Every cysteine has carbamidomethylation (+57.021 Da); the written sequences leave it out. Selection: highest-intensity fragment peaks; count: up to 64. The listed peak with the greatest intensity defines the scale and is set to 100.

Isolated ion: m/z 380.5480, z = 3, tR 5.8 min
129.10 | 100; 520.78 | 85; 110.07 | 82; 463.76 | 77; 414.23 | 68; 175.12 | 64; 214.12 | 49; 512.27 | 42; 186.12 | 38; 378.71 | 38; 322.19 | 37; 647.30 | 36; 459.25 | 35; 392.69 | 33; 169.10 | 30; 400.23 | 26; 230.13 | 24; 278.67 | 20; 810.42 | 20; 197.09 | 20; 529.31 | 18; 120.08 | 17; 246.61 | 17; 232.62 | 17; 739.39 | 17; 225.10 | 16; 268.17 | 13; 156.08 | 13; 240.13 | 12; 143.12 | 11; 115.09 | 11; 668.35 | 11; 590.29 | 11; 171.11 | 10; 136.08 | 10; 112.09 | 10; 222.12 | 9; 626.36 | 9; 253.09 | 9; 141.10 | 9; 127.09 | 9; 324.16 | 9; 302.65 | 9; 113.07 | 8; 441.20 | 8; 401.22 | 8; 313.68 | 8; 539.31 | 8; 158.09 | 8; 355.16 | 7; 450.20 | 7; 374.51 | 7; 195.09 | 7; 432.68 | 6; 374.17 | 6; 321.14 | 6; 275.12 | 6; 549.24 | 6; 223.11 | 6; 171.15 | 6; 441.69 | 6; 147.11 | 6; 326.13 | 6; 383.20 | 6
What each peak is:
175.12	y1 +R
400.23	y3 +PQ
278.67	y4²⁺ +R
378.71	y6²⁺ +AE
414.23	y7²⁺ +A
463.76	y8²⁺ +V
520.78	y9²⁺ +N
214.12	b2 +VN
158.09	y1-NH3
383.20	y3-NH3
539.31	y4-NH3
668.35	y5-NH3
739.39	y6-NH3
810.42	y7-NH3
512.27	y9-NH3²⁺
197.09	b2-NH3
186.12	a2
143.12	VA-CO internal
171.11	VA internal
112.09	immonium R-NH3
Proposed peptide: VNVAAERPQR - 0.99
Formula: C47H82N18O15
Intensity explained: 47%
Bond coverage: 7 of 9
Protein: RRM domain-containing protein (LOC100821951, I1I9E3)
Protein positions: 275-284
Protein's organism: Brachypodium distachyon
Residues whose order the peaks leave open: A5-E6, P8-Q9

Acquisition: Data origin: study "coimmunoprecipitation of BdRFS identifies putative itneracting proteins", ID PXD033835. Sample origin: Brachypodium distachyon. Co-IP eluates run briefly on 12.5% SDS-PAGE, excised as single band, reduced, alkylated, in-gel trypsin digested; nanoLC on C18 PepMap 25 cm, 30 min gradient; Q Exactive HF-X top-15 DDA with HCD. Proteolysis was carried out with trypsin. The fragments were produced by HCD.